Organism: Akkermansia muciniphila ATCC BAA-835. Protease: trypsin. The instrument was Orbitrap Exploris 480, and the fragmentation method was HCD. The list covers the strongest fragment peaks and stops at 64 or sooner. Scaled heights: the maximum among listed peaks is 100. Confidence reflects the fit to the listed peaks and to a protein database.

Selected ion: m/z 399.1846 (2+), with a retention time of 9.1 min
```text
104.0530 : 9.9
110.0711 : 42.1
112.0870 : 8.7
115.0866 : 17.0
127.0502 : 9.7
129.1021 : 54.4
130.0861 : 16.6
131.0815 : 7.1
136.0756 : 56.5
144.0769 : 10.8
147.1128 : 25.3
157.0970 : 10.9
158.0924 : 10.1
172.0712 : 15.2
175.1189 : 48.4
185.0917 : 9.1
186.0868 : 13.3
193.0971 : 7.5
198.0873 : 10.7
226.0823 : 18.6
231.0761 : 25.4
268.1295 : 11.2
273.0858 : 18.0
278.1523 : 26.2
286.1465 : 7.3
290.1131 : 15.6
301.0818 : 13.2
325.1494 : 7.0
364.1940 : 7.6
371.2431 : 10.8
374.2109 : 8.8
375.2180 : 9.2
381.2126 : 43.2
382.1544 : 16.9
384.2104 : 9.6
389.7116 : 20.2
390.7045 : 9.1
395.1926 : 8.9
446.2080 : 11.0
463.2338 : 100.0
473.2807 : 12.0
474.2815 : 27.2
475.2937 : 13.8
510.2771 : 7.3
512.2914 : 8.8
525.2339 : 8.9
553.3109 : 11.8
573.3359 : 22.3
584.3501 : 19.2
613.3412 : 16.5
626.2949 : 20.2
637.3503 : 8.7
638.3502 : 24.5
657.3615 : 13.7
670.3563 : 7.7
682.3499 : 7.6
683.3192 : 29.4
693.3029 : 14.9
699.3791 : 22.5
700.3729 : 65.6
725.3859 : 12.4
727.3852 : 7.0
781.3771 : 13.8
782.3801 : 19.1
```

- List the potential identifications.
  NGYGQMK
Reliability: 99%
Not ruled out: none found

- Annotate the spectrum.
  147.1128 y1+; 278.1523 y2+; 463.2338 y4+; 626.2949 y5+; 683.3192 y6+; 172.0712 b2+; 129.1021 y1-H2O+; 130.0861 y1-NH3+; 446.2080 y4-NH3+; 144.0769 a2+; 104.0530 immonium M; 136.0756 immonium Y

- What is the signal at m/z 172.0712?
  The ion observed at m/z 172.0712 is b2+. It represents the first 2 residues (NG), charge 1+.